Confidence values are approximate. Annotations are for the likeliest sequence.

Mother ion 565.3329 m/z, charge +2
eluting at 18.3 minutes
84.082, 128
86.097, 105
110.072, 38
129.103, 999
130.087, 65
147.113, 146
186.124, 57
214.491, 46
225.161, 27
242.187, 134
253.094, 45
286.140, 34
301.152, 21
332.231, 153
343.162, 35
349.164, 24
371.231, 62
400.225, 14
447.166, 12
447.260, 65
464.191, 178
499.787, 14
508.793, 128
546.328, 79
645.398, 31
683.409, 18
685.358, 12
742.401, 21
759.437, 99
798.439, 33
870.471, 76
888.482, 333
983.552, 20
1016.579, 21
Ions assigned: 84.082: imm K-17, 86.097: imm L/I, 129.103: y1-18, 130.087: y1-17, 147.113: y1, 186.124: int GK, 225.161: b2-17, 242.187: b2, 301.152: int DGK, 332.231: y3, 343.162: int ENV, 371.231: b3, 447.260: y4, 499.787: y9-18^2+, 508.793: y9^2+, 546.328: y5, 645.398: y6, 683.409: b6, 759.437: y7, 798.439: b7, 870.471: y8-18, 888.482: y8, 983.552: b9, 1016.579: y9
Potential peptides:
  LKENVVDGKK (confidence 0.99)
PTMs: none | Formula: C49H88N14O16 | Theoretical neutral mass: 1128.6503 Da | Matched intensity: 87% | Precursor neutral mass: 1128.651 Da

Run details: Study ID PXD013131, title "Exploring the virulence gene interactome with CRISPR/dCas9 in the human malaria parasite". Sample: Plasmodium falciparum 3D7. Formaldehyde cross-linked ring-stage parasites, nuclear chromatin sonicated, anti-HA immunoprecipitation of dCas9-3HA, on-bead trypsin/LysC digestion, C18 StageTip desalting; nanoLC-MS/MS data-dependent label-free on Q Exactive HF-X. Conditions of this sample: strain: 3D7. Proteins were proteolysed with trypsin. The mass spectrometer used was Q Exactive HF-X, with HCD as the fragmentation method.